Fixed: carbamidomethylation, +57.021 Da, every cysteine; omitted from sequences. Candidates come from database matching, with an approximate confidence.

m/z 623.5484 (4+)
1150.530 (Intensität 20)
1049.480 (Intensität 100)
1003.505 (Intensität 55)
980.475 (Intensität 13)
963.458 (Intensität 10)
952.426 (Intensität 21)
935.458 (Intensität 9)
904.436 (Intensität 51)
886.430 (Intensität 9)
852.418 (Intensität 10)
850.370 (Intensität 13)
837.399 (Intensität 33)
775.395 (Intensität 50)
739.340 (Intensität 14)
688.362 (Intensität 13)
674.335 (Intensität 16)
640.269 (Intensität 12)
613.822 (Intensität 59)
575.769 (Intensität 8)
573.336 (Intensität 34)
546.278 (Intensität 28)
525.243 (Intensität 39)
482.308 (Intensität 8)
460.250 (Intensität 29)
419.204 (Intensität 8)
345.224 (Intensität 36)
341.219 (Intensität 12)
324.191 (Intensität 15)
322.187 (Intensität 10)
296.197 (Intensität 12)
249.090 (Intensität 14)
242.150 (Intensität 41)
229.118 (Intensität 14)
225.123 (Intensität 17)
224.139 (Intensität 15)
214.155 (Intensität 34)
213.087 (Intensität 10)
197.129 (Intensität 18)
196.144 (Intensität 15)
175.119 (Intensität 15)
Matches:
* IQEASHSQVLTM[Oxidation]TPDYQSHFR, probability 0.99
Elemental formula: C107H163N31O36S | Calculated mass: 2490.1598 Da | Precursor mass error: +1.9 ppm | Matched intensity: 49% | Cleavages seen: 10 of 20 | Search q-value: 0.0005 | Protein: Keratin, type I cuticular Ha2 (KRT32, Q14532) | Neutral mass: 2490.164 Da | Residues the ladder does not order: I1-Q2, E3-V9, L10-M12, S18-H19
Annotated peaks:
ion	m/z
y1	175.119
internal PD	213.087
a2	214.155
b2-H2O	224.139
b2-NH3	225.123
b2	242.150
internal TM[Oxidation]	249.090
y2	322.187
internal QVL	341.219
y6++	419.204
y8++	525.243
y4	546.278
y9++	575.769
y5	674.335
y6	837.399
y7	952.426
b9-NH3	963.458
b9	980.475
y8	1049.480
y9	1150.530

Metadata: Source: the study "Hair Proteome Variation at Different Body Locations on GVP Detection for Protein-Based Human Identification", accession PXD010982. Origin (species): Homo sapiens. Recorded for this sample: material: hair. The enzyme used for digestion was trypsin. These are HCD spectra acquired on Q Exactive.